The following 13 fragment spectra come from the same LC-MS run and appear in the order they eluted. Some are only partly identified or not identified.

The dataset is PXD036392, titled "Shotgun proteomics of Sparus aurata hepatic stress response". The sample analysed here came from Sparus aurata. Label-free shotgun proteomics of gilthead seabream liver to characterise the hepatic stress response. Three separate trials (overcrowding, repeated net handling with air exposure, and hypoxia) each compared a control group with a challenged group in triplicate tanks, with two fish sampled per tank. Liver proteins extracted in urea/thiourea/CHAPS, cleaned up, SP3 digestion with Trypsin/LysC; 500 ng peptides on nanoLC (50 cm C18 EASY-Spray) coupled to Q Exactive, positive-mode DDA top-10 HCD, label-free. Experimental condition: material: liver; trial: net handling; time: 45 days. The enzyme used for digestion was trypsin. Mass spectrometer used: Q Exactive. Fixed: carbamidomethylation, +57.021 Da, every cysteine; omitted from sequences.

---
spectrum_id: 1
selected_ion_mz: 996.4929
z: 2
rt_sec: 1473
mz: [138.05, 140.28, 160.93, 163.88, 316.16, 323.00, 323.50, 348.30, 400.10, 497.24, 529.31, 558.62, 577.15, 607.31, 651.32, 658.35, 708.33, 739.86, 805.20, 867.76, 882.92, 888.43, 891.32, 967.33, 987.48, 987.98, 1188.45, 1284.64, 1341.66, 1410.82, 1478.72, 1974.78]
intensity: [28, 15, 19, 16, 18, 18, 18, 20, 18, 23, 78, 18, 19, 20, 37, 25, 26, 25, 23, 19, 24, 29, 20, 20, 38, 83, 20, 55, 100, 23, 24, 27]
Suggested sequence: KVN(+0.98)GNHGPVAETEEPVTGR
Reliability: 70%
Alternative assignments: KVNGN(+0.98)HGPVAETEEPVTGR (15%)
The peaks do not settle the modification site.
Peak labels for the first candidate:
316.16	y_3-NH3+
497.24	b_5-NH3+
529.31	y_5+
651.32	b_6+
658.35	y_6+
708.33	b_7+
739.86	y_14++
882.92	y_17++
888.43	y_8+
987.48	prec-H2O++
987.98	prec-NH3++
1284.64	y_12+
1341.66	y_13+
1478.72	y_14+

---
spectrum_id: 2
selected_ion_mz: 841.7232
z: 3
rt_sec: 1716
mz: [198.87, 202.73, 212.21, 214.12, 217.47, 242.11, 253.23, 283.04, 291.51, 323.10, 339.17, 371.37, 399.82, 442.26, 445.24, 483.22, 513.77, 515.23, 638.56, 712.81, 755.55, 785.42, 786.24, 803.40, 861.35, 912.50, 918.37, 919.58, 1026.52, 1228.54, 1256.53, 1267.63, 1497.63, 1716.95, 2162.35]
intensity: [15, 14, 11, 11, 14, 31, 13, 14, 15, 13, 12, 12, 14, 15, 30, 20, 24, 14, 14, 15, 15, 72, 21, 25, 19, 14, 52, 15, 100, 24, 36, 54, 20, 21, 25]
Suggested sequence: GDRGESGMAGPP(+15.99)GAP(+15.99)GAP(+15.99)GAP(+15.99)GAVGPSGK
Reliability: 35%
Peak labels:
214.12	y_5-H2O++
242.11	internal P(+15.99)GA
339.17	internal AGPP(+15.99)
445.24	y_5+
483.22	internal P(+15.99)GAP(+15.99)GA
513.77	y_12++
785.42	y_9+
803.40	y_19++
861.35	b_9+
918.37	b_10+
1026.52	y_12+
1228.54	a_14+
1256.53	b_14+
1267.63	y_15+
1497.63	b_17+

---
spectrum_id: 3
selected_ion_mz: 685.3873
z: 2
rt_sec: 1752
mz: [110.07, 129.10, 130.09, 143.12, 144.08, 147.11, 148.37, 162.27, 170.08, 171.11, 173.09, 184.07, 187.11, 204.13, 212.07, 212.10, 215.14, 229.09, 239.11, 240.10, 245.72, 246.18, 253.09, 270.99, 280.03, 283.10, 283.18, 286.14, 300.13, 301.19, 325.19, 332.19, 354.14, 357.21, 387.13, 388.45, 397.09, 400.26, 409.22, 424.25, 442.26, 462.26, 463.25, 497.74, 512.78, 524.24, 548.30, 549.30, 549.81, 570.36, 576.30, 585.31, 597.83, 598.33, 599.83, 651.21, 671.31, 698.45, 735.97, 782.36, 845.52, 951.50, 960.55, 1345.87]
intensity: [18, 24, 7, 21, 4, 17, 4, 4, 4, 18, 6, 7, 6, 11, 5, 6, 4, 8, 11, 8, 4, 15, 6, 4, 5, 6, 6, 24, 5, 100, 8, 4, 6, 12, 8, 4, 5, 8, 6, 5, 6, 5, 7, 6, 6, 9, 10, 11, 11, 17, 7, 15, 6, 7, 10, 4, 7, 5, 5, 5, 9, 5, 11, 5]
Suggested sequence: AVTHDFKPNIVK selected as M+1
Reliability: 99%
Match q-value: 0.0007
Peak labels:
110.07	H immonium
129.10	y_1-H2O+
130.09	y_1-NH3+
143.12	a_2+
147.11	y_1+
171.11	b_2+
246.18	y_2+
325.19	internal PNI
354.14	internal THD
409.22	b_4+
424.25	internal PNIV
524.24	b_5+
549.30	y_9++
549.81	y_9++ isotope
570.36	y_5+
599.83	y_10++
671.31	b_6+
698.45	y_6+
845.52	y_7+
960.55	y_8+

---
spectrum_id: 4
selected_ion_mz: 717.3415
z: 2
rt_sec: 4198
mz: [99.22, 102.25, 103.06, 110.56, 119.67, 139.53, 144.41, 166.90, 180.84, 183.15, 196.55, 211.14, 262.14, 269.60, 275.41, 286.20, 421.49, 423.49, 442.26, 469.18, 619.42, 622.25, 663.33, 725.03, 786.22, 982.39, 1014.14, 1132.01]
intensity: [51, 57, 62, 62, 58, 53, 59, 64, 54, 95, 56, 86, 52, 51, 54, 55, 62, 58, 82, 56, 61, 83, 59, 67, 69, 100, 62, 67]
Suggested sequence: IPLQSLCGGDMDK
Reliability: 70%
Peak labels:
183.15	a_2+
211.14	b_2+
262.14	y_2+
622.25	y_6+
982.39	y_9+

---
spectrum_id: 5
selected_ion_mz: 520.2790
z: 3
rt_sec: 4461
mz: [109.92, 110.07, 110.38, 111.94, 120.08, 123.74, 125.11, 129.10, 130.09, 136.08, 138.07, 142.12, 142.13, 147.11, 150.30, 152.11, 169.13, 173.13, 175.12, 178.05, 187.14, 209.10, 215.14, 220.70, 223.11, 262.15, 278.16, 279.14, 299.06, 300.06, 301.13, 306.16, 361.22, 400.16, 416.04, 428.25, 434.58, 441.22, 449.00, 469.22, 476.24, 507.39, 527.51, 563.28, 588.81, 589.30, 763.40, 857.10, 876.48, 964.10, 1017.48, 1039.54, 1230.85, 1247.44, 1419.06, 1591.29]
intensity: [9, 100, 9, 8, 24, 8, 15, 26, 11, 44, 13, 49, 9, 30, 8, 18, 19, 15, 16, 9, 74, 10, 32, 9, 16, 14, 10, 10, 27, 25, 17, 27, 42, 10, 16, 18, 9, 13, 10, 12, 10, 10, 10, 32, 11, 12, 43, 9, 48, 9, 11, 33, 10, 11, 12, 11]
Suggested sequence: LTPAHYLSLSDVSR
Reliability: 99%
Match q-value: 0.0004
Peak labels:
110.07	H immonium
136.08	Y immonium
175.12	y_1+
187.14	a_2+
209.10	internal AH
215.14	b_2+
262.15	y_2+
301.13	internal HY
306.16	internal PAH
361.22	y_3+
469.22	internal PAHY
476.24	y_4+
563.28	y_5+
588.81	y_10++
589.30	y_10++ isotope
763.40	y_7+
876.48	y_8+
1039.54	y_9+

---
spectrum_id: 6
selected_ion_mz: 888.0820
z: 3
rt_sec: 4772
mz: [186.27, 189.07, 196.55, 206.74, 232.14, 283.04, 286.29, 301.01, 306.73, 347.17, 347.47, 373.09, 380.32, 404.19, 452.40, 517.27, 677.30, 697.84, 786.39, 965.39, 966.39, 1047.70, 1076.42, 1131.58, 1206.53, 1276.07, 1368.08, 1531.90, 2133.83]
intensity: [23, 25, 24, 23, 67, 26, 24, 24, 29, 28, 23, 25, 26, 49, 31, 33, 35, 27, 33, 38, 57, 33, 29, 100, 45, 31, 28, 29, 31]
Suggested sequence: IGDTWTKPDASGQVLQCQCLGN(+0.98)GR
Reliability: 90%
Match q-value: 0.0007
Peak labels:
232.14	y_2+
347.17	y_3+
404.19	y_4+
517.27	y_5+
677.30	y_6+
965.39	y_8+
1076.42	y_9-NH3+
1206.53	y_10+

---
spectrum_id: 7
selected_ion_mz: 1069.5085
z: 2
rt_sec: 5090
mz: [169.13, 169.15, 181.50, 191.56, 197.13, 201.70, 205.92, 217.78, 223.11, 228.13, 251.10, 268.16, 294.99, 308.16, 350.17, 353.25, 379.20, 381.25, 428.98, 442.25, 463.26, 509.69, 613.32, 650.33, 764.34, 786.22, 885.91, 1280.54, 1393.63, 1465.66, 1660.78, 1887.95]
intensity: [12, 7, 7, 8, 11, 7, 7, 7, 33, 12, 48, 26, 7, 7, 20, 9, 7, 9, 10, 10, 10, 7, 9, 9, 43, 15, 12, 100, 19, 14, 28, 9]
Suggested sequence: SYVQPVALPTSCAPAGTMCK
Reliability: 90%
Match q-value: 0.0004
Peak labels:
169.13	internal PV-CO
197.13	internal PV
223.11	a_2+
228.13	internal VQ
251.10	b_2+
268.16	internal PVA
350.17	b_3+
381.25	internal PVAL
764.34	y_7+
885.91	y_17-H2O++
1280.54	y_12+
1393.63	y_13+
1660.78	y_16+

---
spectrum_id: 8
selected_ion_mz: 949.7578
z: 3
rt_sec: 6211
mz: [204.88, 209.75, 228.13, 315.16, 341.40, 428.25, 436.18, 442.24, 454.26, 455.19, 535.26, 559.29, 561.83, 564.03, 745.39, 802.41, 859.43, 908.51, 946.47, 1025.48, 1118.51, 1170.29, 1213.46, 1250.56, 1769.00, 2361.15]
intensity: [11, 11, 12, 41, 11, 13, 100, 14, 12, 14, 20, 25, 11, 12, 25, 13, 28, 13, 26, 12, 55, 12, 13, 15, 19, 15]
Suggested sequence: ISNLMICAGASGASSCM(+15.99)GDSGGPLVCEK selected as M+2
Reliability: 85%
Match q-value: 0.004
Peak labels:
228.13	internal NL
315.16	b_3+
428.25	b_4+
436.18	y_3+
535.26	y_4+
559.29	b_5+
745.39	y_6+
802.41	y_7+
859.43	y_8+
946.47	y_9+
1118.51	y_11+

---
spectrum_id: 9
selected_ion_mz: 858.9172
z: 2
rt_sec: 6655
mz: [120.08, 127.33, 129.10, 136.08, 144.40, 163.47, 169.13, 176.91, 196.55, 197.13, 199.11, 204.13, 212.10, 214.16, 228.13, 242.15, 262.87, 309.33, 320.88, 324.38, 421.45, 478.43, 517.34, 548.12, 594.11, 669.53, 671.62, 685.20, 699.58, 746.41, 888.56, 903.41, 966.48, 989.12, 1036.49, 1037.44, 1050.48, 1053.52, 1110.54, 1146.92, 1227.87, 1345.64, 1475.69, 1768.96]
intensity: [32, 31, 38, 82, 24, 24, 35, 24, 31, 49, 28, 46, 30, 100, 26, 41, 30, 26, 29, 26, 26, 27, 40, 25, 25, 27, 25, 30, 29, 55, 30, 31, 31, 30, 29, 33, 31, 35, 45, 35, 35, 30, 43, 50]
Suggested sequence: QIMSFGSGYGGN(+0.98)SLLGK
Reliability: 90%
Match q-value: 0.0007
Peak labels:
120.08	F immonium
129.10	y_1-H2O+
136.08	Y immonium
204.13	y_2+
214.16	a_2+
242.15	b_2+
517.34	y_5+
746.41	y_8+
966.48	y_10+
1036.49	y_11-NH3+
1053.52	y_11+
1110.54	y_12+
1475.69	y_15+

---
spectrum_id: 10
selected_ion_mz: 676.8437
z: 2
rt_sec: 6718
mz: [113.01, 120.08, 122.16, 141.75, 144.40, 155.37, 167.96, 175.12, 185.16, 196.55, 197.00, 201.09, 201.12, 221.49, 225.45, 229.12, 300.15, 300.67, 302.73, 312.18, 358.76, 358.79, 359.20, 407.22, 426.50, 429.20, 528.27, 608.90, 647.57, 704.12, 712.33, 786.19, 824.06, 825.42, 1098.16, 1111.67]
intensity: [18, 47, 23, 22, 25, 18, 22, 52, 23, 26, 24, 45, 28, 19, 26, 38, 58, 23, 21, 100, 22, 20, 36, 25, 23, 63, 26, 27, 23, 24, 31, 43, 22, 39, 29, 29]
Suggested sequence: (+27.99)-SLAEVLVEGDHR
Reliability: 85%
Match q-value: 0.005
Peak labels:
175.12	y_1+
201.12	a_2+
229.12	b_2+
300.15	b_3+
312.18	y_2+
429.20	b_4+
528.27	b_5+
712.33	y_6+
825.42	y_7+

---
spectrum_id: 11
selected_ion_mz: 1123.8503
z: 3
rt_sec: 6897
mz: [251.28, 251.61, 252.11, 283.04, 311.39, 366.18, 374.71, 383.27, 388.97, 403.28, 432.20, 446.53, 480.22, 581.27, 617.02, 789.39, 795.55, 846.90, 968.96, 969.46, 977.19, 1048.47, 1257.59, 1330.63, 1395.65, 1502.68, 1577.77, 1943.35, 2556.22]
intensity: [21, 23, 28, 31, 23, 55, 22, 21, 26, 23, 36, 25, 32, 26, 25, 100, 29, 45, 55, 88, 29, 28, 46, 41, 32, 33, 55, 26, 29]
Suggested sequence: LDHNTEFFTEAQPFN(+0.98)GRPNSMQVYIPCR
Reliability: 90%
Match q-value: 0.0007
Peak labels:
252.11	internal HN
366.18	b_3+
432.20	y_3+
480.22	b_4+
581.27	b_5+
789.39	y_13++
846.90	y_14++
968.96	y_16++
969.46	y_16++ isotope
1330.63	y_22++
1502.68	y_25++
1577.77	y_13+

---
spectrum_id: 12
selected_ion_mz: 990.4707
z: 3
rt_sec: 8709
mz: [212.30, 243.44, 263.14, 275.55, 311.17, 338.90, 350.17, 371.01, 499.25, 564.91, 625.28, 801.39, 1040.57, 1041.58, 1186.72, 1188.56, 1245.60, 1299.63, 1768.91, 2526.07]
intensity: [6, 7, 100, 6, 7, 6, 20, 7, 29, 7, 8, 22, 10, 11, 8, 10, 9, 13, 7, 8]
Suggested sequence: TGKPDPGEVFRDPPFQFNTMNLMSPF
Reliability: 60%
Peak labels:
263.14	y_2+
350.17	y_3+
499.25	b_5+
1188.56	b_21++
1299.63	b_12+

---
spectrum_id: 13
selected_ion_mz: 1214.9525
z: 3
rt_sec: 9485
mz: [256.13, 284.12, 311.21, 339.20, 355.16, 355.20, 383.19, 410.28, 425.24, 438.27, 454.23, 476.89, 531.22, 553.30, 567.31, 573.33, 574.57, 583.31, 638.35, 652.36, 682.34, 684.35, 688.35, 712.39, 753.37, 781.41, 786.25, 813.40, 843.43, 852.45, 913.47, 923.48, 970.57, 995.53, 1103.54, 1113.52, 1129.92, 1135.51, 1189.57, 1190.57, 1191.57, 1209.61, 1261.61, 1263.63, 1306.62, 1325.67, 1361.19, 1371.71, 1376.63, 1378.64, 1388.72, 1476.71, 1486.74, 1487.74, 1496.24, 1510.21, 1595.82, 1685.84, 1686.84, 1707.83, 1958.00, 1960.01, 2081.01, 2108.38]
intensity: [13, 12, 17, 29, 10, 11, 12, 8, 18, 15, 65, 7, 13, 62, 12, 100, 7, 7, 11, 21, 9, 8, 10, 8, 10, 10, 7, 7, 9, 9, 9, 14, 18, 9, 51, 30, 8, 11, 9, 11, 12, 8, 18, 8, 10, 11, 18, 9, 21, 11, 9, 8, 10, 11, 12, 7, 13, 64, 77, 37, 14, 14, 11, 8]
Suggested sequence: VDPAAVVEAAAEEVLVTATVPLVDASPGNFDPEVTK + a sodium ion in place of a proton (+21.982 Da) (site open)
Reliability: 40%
Peak labels:
256.13	internal ASP
284.12	internal DPA
339.20	internal PAAV
355.16	internal DPAA
355.20	a_4+
383.19	b_4+
425.24	internal PLVD
438.27	internal PAAVV
454.23	b_5+
531.22	internal PGNFD
553.30	b_6+
567.31	internal PAAVVE
573.33	y_5+
583.31	internal PLVDAS
652.36	b_7+
688.35	y_6+
781.41	b_8+
843.43	y_16++
852.45	b_9+
923.48	b_10+
1103.54	y_10+
1190.57	y_11+
1191.57	y_11+ isotope
1261.61	y_12+
1376.63	y_13+
1486.74	b_15+
1487.74	y_29-NH3++
1496.24	y_29++
1685.84	y_16+
1686.84	b_17+
1958.00	b_20+